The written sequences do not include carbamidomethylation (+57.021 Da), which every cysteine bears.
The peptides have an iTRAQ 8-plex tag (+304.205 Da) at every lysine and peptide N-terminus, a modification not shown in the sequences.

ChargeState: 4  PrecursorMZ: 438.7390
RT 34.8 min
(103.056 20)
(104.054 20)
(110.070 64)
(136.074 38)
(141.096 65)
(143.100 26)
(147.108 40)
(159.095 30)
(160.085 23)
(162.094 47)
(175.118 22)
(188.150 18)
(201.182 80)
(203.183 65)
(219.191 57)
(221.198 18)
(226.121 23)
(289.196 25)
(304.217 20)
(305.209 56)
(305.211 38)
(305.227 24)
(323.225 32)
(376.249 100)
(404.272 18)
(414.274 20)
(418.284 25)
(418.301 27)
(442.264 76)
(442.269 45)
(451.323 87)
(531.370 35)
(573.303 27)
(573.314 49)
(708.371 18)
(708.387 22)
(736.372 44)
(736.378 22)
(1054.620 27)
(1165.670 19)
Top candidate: HMYVFGDFK
Assignment confidence: strong, 95%
Modifications: only the fixed ones
Theoretical neutral mass: 1750.9326 Da
Share of listed intensity explained: 27%
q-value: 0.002
From protein: Endoplasmic reticulum resident protein 44 (Erp44, Q9D1Q6)
Residues: 328-336
Taxon: Mus musculus
Measured neutral mass: 1750.927 Da
Fragment matches:
* 451.32 = y1
* 442.27 = b1
* 573.31 = b2
* 736.38 = b3
* 414.27 = a1
* 708.39 = a3
* 104.05 = immonium M
* 110.07 = immonium H
* 136.07 = immonium Y
* 305.21 = cleaved tag

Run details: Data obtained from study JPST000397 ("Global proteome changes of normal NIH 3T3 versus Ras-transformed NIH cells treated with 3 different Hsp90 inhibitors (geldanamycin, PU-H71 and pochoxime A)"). Organism(s): Mus musculus. Digestion protease: trypsin. The experiment used TripleTOF 5600 as its mass spectrometer.